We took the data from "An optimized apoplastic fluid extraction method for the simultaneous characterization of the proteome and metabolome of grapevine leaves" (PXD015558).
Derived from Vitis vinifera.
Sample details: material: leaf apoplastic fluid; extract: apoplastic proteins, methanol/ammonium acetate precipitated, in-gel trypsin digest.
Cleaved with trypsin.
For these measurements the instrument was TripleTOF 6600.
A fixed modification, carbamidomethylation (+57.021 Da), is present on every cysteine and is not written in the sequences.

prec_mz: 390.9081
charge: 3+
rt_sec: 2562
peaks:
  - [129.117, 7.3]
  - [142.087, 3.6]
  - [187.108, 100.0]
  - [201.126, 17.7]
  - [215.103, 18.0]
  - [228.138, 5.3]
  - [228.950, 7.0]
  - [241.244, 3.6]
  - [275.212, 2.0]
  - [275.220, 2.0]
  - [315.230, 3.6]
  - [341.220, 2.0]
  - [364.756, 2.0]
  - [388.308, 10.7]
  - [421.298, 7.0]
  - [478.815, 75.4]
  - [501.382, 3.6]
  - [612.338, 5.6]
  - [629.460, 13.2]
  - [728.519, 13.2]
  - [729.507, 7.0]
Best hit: DVDLVQILKK
P(correct): 0.99
Calculated monoisotopic mass: 1169.7020 Da
Precursor error: +0.4 ppm
Matched intensity: 83%
Bonds covered: 7 of 9
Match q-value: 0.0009
Fragment assignments: 275.212 is y2+ | 388.308 is y3+ | 501.382 is y4+ | 629.460 is y5+ | 315.230 is y5++ | 728.519 is y6+ | 364.756 is y6++ | 421.298 is y7++ | 478.815 is y8++ | 215.103 is b2+ | 187.108 is a2+ | 228.138 is int(VQ) | 341.220 is int(LVQ)